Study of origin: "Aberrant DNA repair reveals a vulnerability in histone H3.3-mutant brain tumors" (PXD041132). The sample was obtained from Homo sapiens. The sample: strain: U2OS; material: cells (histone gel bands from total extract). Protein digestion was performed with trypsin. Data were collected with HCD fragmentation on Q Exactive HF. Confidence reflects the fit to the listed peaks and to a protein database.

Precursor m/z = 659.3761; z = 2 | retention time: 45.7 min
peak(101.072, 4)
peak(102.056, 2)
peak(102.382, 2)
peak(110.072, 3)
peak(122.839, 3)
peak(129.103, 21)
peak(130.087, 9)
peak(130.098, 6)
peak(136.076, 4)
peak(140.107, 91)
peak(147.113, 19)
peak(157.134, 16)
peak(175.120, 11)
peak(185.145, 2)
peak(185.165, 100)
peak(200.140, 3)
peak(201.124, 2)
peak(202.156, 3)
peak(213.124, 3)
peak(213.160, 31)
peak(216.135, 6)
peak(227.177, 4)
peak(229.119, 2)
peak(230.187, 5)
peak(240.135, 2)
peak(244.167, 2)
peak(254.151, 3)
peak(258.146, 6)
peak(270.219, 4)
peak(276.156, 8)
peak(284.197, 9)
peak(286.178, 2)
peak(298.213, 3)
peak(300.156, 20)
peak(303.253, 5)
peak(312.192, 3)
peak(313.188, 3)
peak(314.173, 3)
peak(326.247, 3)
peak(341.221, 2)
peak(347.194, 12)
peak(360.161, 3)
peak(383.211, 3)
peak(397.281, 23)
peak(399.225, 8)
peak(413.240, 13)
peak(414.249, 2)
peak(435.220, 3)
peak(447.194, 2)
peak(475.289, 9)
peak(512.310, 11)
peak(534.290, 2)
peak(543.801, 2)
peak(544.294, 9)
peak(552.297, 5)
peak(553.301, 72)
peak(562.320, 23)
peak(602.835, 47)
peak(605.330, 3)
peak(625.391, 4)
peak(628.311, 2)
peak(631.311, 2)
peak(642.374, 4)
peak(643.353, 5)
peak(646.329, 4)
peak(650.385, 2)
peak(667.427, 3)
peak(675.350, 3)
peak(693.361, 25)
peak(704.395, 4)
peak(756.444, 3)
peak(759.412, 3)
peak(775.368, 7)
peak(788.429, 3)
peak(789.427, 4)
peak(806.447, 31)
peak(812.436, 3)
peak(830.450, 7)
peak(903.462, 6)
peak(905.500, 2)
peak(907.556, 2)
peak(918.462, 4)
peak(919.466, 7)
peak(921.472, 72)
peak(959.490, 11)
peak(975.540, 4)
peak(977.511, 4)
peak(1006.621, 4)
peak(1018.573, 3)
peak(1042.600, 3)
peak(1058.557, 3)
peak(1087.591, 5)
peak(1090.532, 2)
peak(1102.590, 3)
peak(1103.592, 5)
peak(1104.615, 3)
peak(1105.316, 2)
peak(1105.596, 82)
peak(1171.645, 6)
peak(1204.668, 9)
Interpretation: IVK[Propionyl]DLMSKAEK - 0.90
Molecular formula: C58H104N14O18S
Calculated mass: 1316.7374 Da
Protein: Phosphoglycerate kinase 1 (PGK1, P00558)
Position in protein: 265-275
Species: Homo sapiens
Neutral mass: 1316.738 Da
Ion assignments: y1 at 147.11, y2 at 276.16, y3 at 347.19, y4 at 475.29, y5 at 562.32, y6 at 693.36, y7 at 806.45, y8 at 921.47, y9 at 1105.60, y9 2+ at 553.30, y10 at 1204.67, y10 2+ at 602.84, b2 at 213.16, b3 at 397.28, b4 at 512.31, b5 at 625.39, b9 at 1042.60, b10 at 1171.65, y1-H2O at 129.10, y1-NH3 at 130.09, y2-H2O at 258.15, y6-H2O at 675.35, y7-H2O at 788.43, y7-NH3 at 789.43, y8-H2O at 903.46, y9-H2O at 1087.59, y9-H2O 2+ at 544.29, a2 at 185.17, int. KA at 200.14, int. DL-CO at 201.12, int. SK at 216.14, int. DL at 229.12, int. VK[Propionyl] at 284.20, int. K[Propionyl]D at 300.16, int. DLM at 360.16, int. VK[Propionyl]D at 399.23, int. K[Propionyl]DL at 413.24, int. DLMS at 447.19, imm. E at 102.06